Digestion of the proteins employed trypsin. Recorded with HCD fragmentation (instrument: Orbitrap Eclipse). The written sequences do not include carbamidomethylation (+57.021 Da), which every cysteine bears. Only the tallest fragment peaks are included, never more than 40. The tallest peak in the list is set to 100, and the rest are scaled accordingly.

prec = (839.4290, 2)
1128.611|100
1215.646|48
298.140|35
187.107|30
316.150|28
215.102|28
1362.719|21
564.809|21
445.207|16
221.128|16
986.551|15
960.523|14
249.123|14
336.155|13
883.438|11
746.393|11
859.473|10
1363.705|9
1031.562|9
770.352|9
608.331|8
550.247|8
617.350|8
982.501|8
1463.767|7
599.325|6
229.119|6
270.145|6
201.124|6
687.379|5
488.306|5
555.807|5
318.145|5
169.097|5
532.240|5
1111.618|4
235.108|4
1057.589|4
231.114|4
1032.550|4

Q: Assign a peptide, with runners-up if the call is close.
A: DVTFSPATIEEELVK (99%)

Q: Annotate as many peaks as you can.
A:
169.097 → int. PA
187.107 → a2
201.124 → int. VT
215.102 → b2
221.128 → int. TF-CO
231.114 → int. TF-H2O
235.108 → int. FS
249.123 → int. TF
270.145 → int. PAT
298.140 → b3-H2O
316.150 → b3
318.145 → int. TFS-H2O
336.155 → int. TFS
445.207 → b4-H2O
488.306 → y4
532.240 → b5-H2O
550.247 → b5
555.807 → y10-H2O²⁺
564.809 → y10²⁺
599.325 → y11-H2O²⁺
608.331 → y11²⁺
617.350 → y5
746.393 → y6
859.473 → y7
960.523 → y8
1031.562 → y9
1128.611 → y10
1215.646 → y11
1362.719 → y12
1463.767 → y13

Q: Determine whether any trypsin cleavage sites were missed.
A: No, none.

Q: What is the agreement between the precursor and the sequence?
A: Referenced to the computed m/z of 839.4327, the error is -4.4 ppm.

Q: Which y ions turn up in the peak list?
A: y4, y5, y6, y7, y8, y9, y10, y11, y12 and y13.